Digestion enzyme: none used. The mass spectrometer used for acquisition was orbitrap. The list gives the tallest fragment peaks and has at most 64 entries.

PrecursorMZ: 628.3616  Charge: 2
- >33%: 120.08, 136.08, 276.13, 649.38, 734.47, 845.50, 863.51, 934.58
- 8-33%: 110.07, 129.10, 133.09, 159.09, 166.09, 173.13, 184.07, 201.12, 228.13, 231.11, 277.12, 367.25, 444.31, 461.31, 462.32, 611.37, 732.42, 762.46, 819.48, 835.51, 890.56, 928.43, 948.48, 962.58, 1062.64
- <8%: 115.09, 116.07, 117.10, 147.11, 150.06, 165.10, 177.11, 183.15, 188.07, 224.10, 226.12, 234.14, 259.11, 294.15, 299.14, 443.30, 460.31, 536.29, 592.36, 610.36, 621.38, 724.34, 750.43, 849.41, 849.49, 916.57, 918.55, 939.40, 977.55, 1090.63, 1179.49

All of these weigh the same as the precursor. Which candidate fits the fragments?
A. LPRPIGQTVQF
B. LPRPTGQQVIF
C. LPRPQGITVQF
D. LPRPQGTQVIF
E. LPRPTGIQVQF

C fits best.

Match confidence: 99%
Matched peaks: a9 = 934.58, b8-H2O = 845.50, b8 = 863.51, a7 = 734.47, imm F = 120.08, y2-H2O = 276.13, b6 = 649.38, y2-NH3 = 277.12, b7 = 762.46, a8 = 835.51, b9 = 962.58, y1 = 166.09, a10 = 1062.64, b3 = 367.25, b10 = 1090.63, b5 = 592.36, y2 = 294.15, a6 = 621.38, a2 = 183.15, int. PRPQG = 536.29